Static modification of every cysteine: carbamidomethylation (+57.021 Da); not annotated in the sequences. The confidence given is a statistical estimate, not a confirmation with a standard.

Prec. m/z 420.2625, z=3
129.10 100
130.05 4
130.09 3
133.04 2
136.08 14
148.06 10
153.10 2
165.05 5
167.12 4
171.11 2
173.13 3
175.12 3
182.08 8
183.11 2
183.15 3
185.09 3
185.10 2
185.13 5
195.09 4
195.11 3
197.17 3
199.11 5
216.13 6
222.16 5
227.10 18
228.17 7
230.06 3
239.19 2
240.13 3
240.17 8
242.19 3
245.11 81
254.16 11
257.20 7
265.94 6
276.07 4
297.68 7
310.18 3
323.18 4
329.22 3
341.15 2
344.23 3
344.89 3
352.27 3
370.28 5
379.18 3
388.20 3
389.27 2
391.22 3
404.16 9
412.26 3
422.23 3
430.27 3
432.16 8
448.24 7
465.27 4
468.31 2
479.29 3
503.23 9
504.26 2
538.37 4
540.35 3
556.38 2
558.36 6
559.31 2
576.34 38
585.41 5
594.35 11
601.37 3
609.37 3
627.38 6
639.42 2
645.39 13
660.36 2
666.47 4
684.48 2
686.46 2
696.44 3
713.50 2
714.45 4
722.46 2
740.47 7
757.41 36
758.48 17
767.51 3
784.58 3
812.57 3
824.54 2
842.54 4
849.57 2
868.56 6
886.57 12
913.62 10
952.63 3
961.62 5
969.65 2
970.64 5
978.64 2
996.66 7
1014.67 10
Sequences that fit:
#1 KKISKKVTTPE (prob. 99%)
Chemical formula: C56H103N15O17; Calculated monoisotopic mass: 1257.7656 Da; Explained intensity: 40%; Cleavages seen: 8 of 10; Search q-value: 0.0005; Protein: Chaperonin homolog Hsp-60, mitochondrial (hsp-60, P50140); Organism: Caenorhabditis elegans; Precursor neutral mass: 1257.766 Da; Order taken from the database: S4-K5
Identified fragments: 129.10 b2^2; 130.05 y1-H2O; 148.06 y1; 227.10 y2-H2O; 239.19 b2-H2O; 240.17 b2-NH3; 245.11 y2; 257.20 b2; 329.22 internal KIS; 344.23 internal SKK; 352.27 b3-H2O; 370.28 b3; 430.27 internal KVTT; 585.41 b5; 713.50 b6; 784.58 a7; 812.57 b7; 913.62 b8; 996.66 b9-H2O; 1014.67 b9

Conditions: Sample organism: Caenorhabditis elegans. Sample conditions: strain: syp-4::ha(ie29); gfp::cosa-1(meIs8); genotype: HA-tagged SYP-4, GFP-tagged COSA-1; material: meiotic nuclei from germline; time: young adult (48 hours after L1); medium: peptone-enriched nematode growth medium with E. coli OP50; treatment: bait: anti-HA antibody (SYP-4::HA); extract: anti-HA immunoprecipitation, in-gel digestion. Digestion was done with chymotrypsin.